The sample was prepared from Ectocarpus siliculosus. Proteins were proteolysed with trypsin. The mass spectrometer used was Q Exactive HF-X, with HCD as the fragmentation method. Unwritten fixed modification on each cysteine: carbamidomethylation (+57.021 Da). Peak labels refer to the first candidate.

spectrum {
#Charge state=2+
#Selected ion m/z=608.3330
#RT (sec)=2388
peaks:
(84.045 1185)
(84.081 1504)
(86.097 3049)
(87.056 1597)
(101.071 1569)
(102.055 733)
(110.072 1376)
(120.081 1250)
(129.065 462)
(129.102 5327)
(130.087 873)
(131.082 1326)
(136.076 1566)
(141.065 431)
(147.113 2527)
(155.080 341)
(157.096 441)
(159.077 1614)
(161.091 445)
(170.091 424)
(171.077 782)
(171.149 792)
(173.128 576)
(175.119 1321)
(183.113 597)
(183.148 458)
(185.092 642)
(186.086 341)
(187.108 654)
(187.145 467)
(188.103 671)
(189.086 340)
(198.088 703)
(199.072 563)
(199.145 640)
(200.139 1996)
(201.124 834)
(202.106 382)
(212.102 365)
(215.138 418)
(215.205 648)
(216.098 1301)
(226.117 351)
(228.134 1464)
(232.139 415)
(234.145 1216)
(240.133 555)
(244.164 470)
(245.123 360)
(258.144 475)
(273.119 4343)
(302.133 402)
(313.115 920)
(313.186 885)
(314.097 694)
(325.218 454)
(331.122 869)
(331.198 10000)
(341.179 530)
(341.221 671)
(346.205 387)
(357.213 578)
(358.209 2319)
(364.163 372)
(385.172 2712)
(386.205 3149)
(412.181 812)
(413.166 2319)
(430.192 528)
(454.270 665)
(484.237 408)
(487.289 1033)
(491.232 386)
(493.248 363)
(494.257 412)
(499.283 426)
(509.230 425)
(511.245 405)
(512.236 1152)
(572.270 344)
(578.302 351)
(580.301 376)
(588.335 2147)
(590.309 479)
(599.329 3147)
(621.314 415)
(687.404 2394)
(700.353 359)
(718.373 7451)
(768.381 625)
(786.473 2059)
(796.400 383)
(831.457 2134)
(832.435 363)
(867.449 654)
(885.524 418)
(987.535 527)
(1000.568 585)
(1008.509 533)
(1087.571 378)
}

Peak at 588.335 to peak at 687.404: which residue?
Gap 99.069: valine (V), residue mass 99.068.

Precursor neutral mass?
1214.651 Da, calculated as (m/z − 1.00728) × 2.

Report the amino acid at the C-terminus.
K, lysine.

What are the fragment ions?
y1 = 147.113, y2 = 234.145, y3 = 331.198, y5 = 487.289, y6 = 588.335, y7 = 687.404, y8 = 786.473, y10 = 1000.568, b2 = 216.098, b3 = 331.122, b4 = 430.192, y1-H2O = 129.102, y1-NH3 = 130.087, y3-H2O = 313.186, b2-H2O = 198.088, b2-NH3 = 199.072, b3-H2O = 313.115, b3-NH3 = 314.097, b4-H2O = 412.181, b4-NH3 = 413.166, b5-NH3 = 512.236, a1 = 101.071, a2 = 188.103, parent-H2O(2+) = 599.329, internal-VTG-H2O = 240.133, internal-VTG = 258.144, internal-SDV = 302.133, internal-VVTG = 357.213, immonium Q-NH3 = 84.045, immonium K-NH3 = 84.081

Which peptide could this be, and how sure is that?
{"QSDVVVTGVPSK": "99%"}